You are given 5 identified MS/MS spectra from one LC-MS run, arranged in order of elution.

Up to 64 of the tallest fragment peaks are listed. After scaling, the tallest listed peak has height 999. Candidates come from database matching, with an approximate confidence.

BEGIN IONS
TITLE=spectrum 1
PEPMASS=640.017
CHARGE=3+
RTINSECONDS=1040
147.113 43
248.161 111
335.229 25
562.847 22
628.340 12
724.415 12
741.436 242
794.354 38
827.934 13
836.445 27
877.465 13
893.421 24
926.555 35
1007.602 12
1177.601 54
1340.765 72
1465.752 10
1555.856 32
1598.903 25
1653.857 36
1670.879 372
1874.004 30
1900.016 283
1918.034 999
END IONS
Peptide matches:
1) TRRIVDGKVVSETNDTK	99%
Peaks accounted for:
y1: 147.113
y2: 248.161
b10(2+): 562.847
b6-NH3: 724.415
b6: 741.436
y7: 794.354
b16-H2O(2+): 877.465
y8: 893.421
b8: 926.555
b9-H2O: 1007.602
y11: 1177.601
b12: 1340.765
b14: 1555.856
b15-NH3: 1653.857
b15: 1670.879
precursor: 1918.034

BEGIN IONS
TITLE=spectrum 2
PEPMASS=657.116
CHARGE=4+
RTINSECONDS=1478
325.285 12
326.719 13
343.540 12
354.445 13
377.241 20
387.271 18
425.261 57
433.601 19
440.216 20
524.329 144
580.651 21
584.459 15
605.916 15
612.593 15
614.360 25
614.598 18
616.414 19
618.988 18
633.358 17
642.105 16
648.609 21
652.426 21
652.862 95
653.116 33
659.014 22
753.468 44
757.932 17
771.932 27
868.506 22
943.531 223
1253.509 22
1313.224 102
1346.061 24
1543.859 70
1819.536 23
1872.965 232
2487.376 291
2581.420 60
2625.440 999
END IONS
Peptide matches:
1) TTTRRIVDGKVVSETNDTKVLRH	90%
Peaks accounted for:
y5(2+): 326.719
y6(2+): 377.241
y3: 425.261
y4: 524.329
b11(2+): 614.360
y5: 652.426
precursor-NH3(4+): 652.862
precursor-NH3(4+)+i: 653.116
y6: 753.468
b14(2+): 771.932
y7: 868.506
b8: 943.531
precursor(2+): 1313.224
b17: 1872.965
precursor: 2625.440

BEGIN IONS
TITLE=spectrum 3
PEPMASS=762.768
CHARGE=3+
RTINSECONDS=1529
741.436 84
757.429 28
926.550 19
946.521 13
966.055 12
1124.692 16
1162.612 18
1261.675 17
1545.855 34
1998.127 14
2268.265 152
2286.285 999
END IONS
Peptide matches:
1) TRRIVDGKVVSETNDTKVLR	90%
Peaks accounted for:
b6: 741.436
b8: 926.550
y8: 946.521
b10: 1124.692
y10: 1162.612
y11: 1261.675
y14: 1545.855
precursor: 2286.285

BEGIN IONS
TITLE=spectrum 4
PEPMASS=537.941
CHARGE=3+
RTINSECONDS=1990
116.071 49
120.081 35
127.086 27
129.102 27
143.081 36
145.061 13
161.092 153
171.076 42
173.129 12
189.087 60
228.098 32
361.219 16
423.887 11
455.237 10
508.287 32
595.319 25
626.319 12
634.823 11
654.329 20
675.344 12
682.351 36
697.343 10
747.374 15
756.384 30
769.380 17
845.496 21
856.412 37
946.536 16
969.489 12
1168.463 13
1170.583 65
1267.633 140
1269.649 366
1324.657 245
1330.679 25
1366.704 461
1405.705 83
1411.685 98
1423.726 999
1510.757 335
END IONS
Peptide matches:
1) TSGPGSRISSSSFSRV	99%
Peaks accounted for:
immonium F: 120.081
internal SG: 145.061
a2: 161.092
b2-H2O: 171.076
b2: 189.087
b3-H2O: 228.098
y3: 361.219
y4: 508.287
y5: 595.319
y12-H2O(2+): 626.319
y13-NH3(2+): 675.344
y6: 682.351
y15-NH3(2+): 747.374
y7: 769.380
y8: 856.412
y9: 969.489
y12: 1269.649
y13: 1366.704
y14-H2O: 1405.705
y14: 1423.726
y15: 1510.757

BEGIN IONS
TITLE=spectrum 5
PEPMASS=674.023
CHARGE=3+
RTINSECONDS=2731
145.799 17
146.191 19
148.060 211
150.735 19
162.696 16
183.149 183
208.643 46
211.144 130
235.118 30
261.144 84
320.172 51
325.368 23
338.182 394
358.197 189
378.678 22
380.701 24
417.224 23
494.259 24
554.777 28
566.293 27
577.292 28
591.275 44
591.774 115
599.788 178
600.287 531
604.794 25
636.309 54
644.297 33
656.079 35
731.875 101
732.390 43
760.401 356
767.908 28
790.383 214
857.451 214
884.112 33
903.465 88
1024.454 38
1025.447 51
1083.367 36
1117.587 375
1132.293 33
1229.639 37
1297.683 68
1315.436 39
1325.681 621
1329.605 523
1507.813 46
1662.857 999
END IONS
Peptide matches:
1) TVHPNSPGIPYRTLEPLE	90%
Peaks accounted for:
y1: 148.060
internal IP-CO: 183.149
internal IP: 211.144
internal HP: 235.118
y2: 261.144
b3-H2O: 320.172
b3: 338.182
y3: 358.197
b4-H2O: 417.224
internal PNSPGI: 566.293
b6: 636.309
internal PYRTLE: 760.401
b8: 790.383
b9: 903.465
y9: 1117.587
b15: 1662.857

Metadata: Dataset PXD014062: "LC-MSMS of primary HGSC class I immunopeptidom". Biological source: Homo sapiens. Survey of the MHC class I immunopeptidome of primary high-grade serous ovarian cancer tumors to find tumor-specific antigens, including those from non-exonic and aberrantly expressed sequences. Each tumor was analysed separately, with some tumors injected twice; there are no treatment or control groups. Sample details: material: ovarian tumor tissue; clinical group: high-grade serous ovarian carcinoma; extract: MHC class I immunoprecipitated peptides (W6/32). The peptides were not produced by a protease digestion step. Note that the instrument was Q Exactive HF.